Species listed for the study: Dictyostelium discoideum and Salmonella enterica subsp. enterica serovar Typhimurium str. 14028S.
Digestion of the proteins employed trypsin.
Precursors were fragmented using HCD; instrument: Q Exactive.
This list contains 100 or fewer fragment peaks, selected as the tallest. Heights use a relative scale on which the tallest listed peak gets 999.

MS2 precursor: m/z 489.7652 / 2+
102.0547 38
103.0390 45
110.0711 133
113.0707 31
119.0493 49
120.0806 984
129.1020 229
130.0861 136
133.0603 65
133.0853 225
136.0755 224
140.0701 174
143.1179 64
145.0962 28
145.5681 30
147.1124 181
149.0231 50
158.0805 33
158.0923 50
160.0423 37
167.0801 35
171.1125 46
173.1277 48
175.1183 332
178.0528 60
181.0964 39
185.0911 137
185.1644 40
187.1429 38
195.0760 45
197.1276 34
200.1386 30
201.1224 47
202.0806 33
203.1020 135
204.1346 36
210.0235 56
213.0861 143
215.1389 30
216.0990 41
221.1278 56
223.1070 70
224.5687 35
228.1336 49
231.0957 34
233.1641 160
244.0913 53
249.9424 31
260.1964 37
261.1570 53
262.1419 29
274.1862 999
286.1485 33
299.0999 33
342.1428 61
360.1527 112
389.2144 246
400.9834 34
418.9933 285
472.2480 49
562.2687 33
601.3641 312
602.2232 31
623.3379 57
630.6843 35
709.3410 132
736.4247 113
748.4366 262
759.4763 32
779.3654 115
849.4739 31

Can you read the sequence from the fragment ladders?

The precursor at m/z 489.7652 with charge 2+ has a neutral mass of 977.516 Da.

y series, read from the C-terminus, beginning at water plus a proton (19.018):
y1 175.1183: +156.1005 = R
y2 274.1862: +99.0679 = V
y3 389.2144: +115.0282 = D
y5 601.3641: +212.1497 = a gap (could be L/I + V, in either order)
y6 748.4366: +147.0725 = F
y7 849.4739: +101.0373 = T
Remainder from the last y ion to MH+: 129.05 = E

What the steps support is ETF<212.1497>DVR; they leave the rest open.

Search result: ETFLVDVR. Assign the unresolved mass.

Gap 212.1497 -> LV (212.152)
Whole peptide: calculated 977.518 Da, measured 977.516.

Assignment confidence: 99%
Fragment assignments: 102.0547 (a1), 120.0806 (imm(F)), 158.0923 (y1-NH3), 175.1183 (y1), 203.1020 (a2), 213.0861 (b2-H2O), 231.0957 (b2), 233.1641 (int FL-CO), 261.1570 (int FL), 274.1862 (y2), 360.1527 (b3-H2O), 389.2144 (y3), 601.3641 (y5), 748.4366 (y6), 849.4739 (y7)